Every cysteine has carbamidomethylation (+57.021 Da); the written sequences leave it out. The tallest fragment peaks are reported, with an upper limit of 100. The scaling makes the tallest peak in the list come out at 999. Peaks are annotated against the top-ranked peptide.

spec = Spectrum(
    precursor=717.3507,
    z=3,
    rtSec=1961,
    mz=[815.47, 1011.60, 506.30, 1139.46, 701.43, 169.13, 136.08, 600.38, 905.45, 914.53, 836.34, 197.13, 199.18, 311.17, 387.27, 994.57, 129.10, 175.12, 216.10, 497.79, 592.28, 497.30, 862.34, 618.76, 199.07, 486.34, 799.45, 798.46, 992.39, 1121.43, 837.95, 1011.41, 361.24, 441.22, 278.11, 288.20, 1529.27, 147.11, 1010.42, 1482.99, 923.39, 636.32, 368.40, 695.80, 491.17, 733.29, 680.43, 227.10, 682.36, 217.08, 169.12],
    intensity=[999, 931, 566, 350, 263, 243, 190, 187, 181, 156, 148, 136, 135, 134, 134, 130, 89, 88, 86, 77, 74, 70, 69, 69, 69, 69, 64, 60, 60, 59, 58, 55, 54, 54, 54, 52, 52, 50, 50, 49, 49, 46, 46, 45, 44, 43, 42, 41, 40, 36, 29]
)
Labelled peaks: y1 (175.12), y2 (288.20), y3 (387.27), y4 (486.34), y5 (600.38), y6 (701.43), y7 (815.47), y8 (914.53), y9 (1011.60), y9++ (506.30), b2 (278.11), b5 (592.28), b7 (836.34), b8 (923.39), b9 (1010.42), b10 (1139.46), b11++ (618.76), y7-NH3 (798.46), y9-NH3 (994.57), y9-H2O++ (497.30), y9-NH3++ (497.79), b9-H2O (992.39), b10-H2O (1121.43), PV-CO internal (169.13), PV internal (197.13), ES-H2O internal (199.07), NT internal (216.10), ES internal (217.08), EP internal (227.10), PVN internal (311.17), immonium Y (136.08)
Candidate peptides:
#1 YNKADDESSEPVNTNVVLR - very strong, 99%
Chemical formula: C90H144N26O35
Precursor mass error: +0.7 ppm
Bond coverage: 14 of 18
From protein: Neuronal acetylcholine receptor subunit alpha-9 (CHRNA9, Q9UGM1)
Order taken from the database: Y1-N2, K3-D5, D6-E7

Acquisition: The analysed material came from Homo sapiens. Fragmentation mode: HCD.